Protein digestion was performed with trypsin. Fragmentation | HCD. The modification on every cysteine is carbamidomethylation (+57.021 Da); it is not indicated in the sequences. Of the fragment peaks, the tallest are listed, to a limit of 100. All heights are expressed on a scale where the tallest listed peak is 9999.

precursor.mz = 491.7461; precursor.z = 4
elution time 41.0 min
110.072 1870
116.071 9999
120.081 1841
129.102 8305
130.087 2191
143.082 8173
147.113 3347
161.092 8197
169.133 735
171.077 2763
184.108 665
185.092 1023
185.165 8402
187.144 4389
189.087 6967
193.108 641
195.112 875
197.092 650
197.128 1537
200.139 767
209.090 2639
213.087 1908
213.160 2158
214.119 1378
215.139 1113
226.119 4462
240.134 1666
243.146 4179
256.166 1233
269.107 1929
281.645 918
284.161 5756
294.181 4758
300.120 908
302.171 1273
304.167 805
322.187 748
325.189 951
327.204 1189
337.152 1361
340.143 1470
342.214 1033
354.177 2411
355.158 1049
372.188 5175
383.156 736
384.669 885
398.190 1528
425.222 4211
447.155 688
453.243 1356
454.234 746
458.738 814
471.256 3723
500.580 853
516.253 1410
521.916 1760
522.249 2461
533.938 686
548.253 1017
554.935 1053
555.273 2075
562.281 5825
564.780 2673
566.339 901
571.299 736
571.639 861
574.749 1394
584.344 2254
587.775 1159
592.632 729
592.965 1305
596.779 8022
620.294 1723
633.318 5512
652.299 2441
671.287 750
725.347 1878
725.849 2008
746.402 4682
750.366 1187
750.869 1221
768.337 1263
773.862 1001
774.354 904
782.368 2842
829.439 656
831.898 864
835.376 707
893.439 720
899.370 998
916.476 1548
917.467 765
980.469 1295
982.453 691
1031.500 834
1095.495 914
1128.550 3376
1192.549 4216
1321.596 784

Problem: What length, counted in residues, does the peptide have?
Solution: Number of residues: 17.

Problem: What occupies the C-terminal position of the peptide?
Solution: Lysine, K.

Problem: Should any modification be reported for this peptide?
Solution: Yes, specifically oxidation on M11.

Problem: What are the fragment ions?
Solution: {"147.113": "y1 +K", "294.181": "y2 +F", "425.222": "y3 +M", "562.281": "y4 +H", "281.645": "y4^2", "633.318": "y5 +A", "746.402": "y6 +L", "893.439": "y7 +M[Oxidation]", "980.469": "y8 +S", "1095.495": "y9 +D", "548.253": "y9^2", "1192.549": "y10 +P", "596.779": "y10^2", "398.190": "y10^3", "1321.596": "y11 +E", "725.347": "y12^2 +K", "782.368": "y13^2 +N", "521.916": "y13^3", "831.898": "y14^2 +V", "554.935": "y14^3", "592.632": "y15^3 +L", "189.087": "b2 +ST", "302.171": "b3 +L", "129.102": "y1-H2O", "130.087": "y1-NH3", "829.439": "y7-CH4SO", "916.476": "y8-CH4SO", "1031.500": "y9-CH4SO", "516.253": "y9-CH4SO^2", "1128.550": "y10-CH4SO", "564.780": "y10-CH4SO^2", "587.775": "y10-H2O^2", "652.299": "y11-H2O^2", "750.366": "y13-CH4SO^2", "773.862": "y13-NH3^2", "171.077": "b2-H2O", "284.161": "b3-H2O", "161.092": "a2", "185.092": "internal PD-CO", "185.165": "internal LV-CO", "187.144": "internal TL-CO", "197.128": "internal TL-H2O", "213.087": "internal PD", "213.160": "internal LV", "214.119": "internal VN", "215.139": "internal TL", "243.146": "internal NK", "269.107": "internal HM", "300.120": "internal PDS", "322.187": "internal LAH", "327.204": "internal LVN", "340.143": "internal AHM", "342.214": "internal VNK", "354.177": "internal NKE-H2O", "372.188": "internal NKE", "447.155": "internal PDSM[Oxidation]", "471.256": "internal VNKE", "110.072": "imm. H", "120.081": "imm. F", "522.249": "y13^3 iso1", "555.273": "y14^3 iso1", "592.965": "y15^3 iso1", "725.849": "y12^2 iso1", "750.869": "y13-CH4SO^2 iso1"}

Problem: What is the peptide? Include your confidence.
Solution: STLVNKEPDSM[Oxidation]LAHMFK (confident)